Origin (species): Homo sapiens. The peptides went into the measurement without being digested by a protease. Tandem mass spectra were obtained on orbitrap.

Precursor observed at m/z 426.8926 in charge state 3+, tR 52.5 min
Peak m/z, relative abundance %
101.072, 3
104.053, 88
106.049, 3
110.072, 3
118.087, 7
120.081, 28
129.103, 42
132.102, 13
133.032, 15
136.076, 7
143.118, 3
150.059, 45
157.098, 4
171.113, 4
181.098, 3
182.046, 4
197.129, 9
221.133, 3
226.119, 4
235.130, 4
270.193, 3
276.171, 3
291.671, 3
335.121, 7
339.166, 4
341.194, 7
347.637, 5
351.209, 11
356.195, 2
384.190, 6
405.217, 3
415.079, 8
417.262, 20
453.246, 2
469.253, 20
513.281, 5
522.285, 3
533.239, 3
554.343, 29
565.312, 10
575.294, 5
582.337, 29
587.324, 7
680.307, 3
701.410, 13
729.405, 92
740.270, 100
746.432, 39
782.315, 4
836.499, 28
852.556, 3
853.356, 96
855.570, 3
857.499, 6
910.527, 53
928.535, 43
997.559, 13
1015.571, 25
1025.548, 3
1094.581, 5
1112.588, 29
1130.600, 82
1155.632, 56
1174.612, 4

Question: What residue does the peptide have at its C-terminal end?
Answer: Methionine, written M.

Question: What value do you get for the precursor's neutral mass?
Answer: By the relation M = (m/z − 1.00728) × 3, M is 1277.656 Da.

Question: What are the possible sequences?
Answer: SPRQLFKASNM [secure, 99%]

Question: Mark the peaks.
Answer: 101.072 (immonium Q); 104.053 (immonium M); 120.081 (immonium F); 150.059 (y1); 157.098 (a2); 235.130 (b4++); 276.171 (internal FK); 291.671 (b5++); 341.194 (b3); 469.253 (b4); 533.239 (y5-NH3); 554.343 (a5); 565.312 (b10++); 582.337 (b5); 680.307 (y6-NH3); 701.410 (a6); 729.405 (b6); 857.499 (b7); 910.527 (b8-H2O); 928.535 (b8); 997.559 (b9-H2O); 1015.571 (b9); 1094.581 (y9); 1112.588 (b10-NH3); 1174.612 (y10-NH3)

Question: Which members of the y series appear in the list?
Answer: y1 and y9.

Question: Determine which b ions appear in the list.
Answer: b3, b4, b5, b6, b7, b8, b9 and b10.

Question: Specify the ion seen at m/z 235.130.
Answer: It is b4++ at m/z 235.130: the first 4 residues (SPRQ), charge 2+.